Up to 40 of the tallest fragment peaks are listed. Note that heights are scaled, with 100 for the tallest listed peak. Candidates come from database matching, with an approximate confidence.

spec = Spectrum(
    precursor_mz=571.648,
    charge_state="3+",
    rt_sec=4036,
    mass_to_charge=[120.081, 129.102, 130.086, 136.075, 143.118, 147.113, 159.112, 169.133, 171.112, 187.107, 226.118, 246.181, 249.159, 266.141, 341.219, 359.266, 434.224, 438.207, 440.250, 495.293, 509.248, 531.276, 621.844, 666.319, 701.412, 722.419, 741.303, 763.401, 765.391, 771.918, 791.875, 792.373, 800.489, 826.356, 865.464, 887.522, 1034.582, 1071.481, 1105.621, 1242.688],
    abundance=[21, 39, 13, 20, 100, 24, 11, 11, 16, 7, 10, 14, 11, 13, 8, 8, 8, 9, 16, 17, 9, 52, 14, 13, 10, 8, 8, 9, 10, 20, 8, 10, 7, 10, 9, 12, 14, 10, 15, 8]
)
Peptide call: GINSVHAFSVDNILVK
Estimated confidence: 99%
Modifications: none
Formula: C77H125N21O23
Calculated mass: 1711.9257 Da
Share of listed intensity explained: 60%
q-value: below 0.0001
Protein's organism: Nasonia vitripennis
Measured neutral mass: 1711.922 Da
Residues whose order the peaks leave open: G1-I2, N3-V5, D11-I13
Fragment ions:
F immonium: 120.081
y1-H2O: 129.102
y1-NH3: 130.086
a2: 143.118
y1: 147.113
SV-CO internal: 159.112
b2: 171.112
SV internal: 187.107
y2: 246.181
NIL internal: 341.219
y3: 359.266
NSVH internal: 438.207
y11^2: 621.844
y6: 701.412
y14-NH3^2: 763.401
y14^2: 771.918
y7: 800.489
y8: 887.522
y9: 1034.582
y10: 1105.621
y11: 1242.688

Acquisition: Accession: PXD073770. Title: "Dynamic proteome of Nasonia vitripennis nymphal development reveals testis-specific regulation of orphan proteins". Origin (species): Nasonia vitripennis. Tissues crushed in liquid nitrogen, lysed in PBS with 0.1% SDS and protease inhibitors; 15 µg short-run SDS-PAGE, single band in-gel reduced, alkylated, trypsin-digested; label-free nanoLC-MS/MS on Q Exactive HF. Enzyme: trypsin. Spectra from Q Exactive HF.